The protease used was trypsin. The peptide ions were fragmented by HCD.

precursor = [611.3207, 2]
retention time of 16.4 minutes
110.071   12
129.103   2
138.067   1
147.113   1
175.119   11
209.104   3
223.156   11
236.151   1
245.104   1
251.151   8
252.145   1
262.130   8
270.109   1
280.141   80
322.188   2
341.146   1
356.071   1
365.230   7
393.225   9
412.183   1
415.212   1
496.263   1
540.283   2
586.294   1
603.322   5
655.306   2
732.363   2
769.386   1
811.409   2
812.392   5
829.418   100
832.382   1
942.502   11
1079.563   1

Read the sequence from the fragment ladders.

The precursor is at m/z 611.3207, its charge is 2+, and its neutral mass is 1220.627 Da.

The y ladder begins at 19.018 (water plus a proton) and is read from the C-terminus:
y1 175.119: +156.101 = R
y? 603.322: +428.203 = an unread stretch
y? 732.363: +129.041 = E
y? 829.418: +97.055 = P
y? 942.502: +113.084 = L/I
y? 1079.563: +137.061 = H
Going from the last y ion to the whole peptide (MH+): 142.07 = a mass that would fit A + A

With a proton (1.007) as the starting point, the b ladder from the N-terminus reads:
b? 280.141: +279.134 = an unread stretch
b? 393.225: +113.084 = L/I

Partial sequence: [142.07]HLPE[428.203]R. I and L are not distinguished.

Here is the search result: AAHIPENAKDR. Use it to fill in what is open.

Gap 142.07 -> AA (142.074)
Gap 428.203 -> NAKD (428.202)
Calculated mass 1220.626 Da; observed 1220.627 Da.

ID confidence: confident, 99%
Fragment matches:
* 829.42 = y7
* 280.14 = b3
* 110.07 = imm H
* 942.50 = y8
* 223.16 = internal HI-CO
* 175.12 = y1
* 393.23 = b4
* 262.13 = b3-H2O
* 251.15 = internal HI
* 365.23 = a4
* 812.39 = y7-NH3
* 603.32 = y5
* 209.10 = internal AH
* 540.28 = y9++
* 732.36 = y6
* 655.31 = internal PENAKD
* 322.19 = internal AHI
* 811.41 = y7-H2O
* 415.21 = y7++
* 412.18 = internal PENA
* 1079.56 = y9
* 252.15 = a3
* 586.29 = y5-NH3
* 341.15 = internal PEN